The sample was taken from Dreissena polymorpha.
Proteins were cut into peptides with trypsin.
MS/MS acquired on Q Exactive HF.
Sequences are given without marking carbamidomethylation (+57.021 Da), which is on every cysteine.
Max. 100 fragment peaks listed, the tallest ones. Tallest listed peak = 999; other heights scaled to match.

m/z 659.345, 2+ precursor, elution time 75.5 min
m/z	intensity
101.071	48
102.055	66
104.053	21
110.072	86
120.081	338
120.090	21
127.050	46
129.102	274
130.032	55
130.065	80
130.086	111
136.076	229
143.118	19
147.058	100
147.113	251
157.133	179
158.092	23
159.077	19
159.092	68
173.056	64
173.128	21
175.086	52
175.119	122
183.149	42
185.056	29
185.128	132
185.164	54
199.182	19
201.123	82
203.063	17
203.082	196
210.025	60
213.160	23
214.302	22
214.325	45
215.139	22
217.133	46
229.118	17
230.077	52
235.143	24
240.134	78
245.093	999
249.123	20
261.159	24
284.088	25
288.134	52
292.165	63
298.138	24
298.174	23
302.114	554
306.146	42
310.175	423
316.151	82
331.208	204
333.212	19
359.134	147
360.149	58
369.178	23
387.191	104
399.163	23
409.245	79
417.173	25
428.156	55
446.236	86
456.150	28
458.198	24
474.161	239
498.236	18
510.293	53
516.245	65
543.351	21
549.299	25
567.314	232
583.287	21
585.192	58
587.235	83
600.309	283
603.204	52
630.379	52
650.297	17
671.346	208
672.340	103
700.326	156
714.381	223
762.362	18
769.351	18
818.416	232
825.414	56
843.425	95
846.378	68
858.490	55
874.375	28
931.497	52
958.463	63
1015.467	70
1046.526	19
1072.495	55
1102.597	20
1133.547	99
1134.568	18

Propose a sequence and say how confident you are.
ALSDLFAPGN[Deamidated]GVR (near certain)

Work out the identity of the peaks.
175.119 y1
331.208 y3
446.236 y4
600.309 y6
671.346 y7
818.416 y8
931.497 y9
1046.526 y10
1133.547 y11
185.128 b2
387.191 b4
158.092 y1-NH3
583.287 y6-NH3
369.178 b4-H2O
157.133 a2
230.077 internal GN[Deamidated]G
298.138 internal LSD-H2O
316.151 internal LSD
120.081 immonium F

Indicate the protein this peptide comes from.
VWFA domain-containing protein (DPMN_023644, A0A9D4LQ36), residues 130 to 142; number of other genes with the same peptide: 2.